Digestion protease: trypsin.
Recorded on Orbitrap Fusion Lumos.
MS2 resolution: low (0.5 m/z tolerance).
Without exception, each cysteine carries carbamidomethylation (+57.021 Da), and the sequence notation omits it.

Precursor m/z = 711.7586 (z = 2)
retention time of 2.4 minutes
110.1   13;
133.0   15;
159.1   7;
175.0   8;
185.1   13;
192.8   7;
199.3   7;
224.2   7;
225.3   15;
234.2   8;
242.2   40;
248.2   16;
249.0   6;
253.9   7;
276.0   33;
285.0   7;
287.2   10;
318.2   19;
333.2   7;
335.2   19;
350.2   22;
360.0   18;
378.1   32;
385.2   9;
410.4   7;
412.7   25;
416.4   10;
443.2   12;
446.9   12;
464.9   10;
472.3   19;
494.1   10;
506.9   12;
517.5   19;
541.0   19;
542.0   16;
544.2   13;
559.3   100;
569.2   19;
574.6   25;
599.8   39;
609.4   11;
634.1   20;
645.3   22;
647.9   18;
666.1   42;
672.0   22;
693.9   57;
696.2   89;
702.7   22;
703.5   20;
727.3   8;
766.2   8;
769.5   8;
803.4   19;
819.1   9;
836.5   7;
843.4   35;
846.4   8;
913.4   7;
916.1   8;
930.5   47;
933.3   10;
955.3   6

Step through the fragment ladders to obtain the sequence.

For the precursor at m/z 711.7586 in charge state 2+, the neutral mass is 1421.503 Da.

Take water plus a proton (19.018) as the start and read the y series from the C-terminus:
y2 335.2: +316.2 = a gap that may be C(+57.02) + R (this step gives no order)
y3 472.3: +137.1 = H
y4 559.3: +87.0 = S
y5 696.2: +136.9 = H
y6 843.4: +147.2 = F
y7 930.5: +87.1 = S
Subtracting the last y ion from MH+: 492.0 = a gap (residues unknown)

In the b series, reading runs from the N-terminus and begins at a proton (1.007):
b2 276.0: +275.0 = a gap that may be C(+57.02) + D, or F + K/Q, or K/Q + M(+15.99) (this step gives no order)
b3 333.2: +57.2 = G
b(n) 727.3: +394.1 = a gap (residues unknown)

From b 333.2, y 930.5 and the neutral mass: 159.8 = C(+57.02)

Sequence with mass gaps: [275.0 Da]GCSFHSH[316.2 Da].

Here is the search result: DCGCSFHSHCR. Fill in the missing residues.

DC(+57.02) weighs 275.058, for the gap of 275.0.
C(+57.02)R weighs 316.132, for the gap of 316.2.
Its calculated mass is 1421.502 Da, and the precursor gives 1421.503.

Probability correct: 0.99
Labelled peaks:
- y(2), 335.2
- y(3), 472.3
- y(4), 559.3
- y(5), 696.2
- y(6), 843.4
- y(7), 930.5
- b(2), 276.0
- b(3), 333.2
- b(6), 727.3
- y(7)-NH3, 913.4
- b(8)-H2O, 933.3
- a(2), 248.2
- precursor-H2O^2, 702.7
- H immonium, 110.1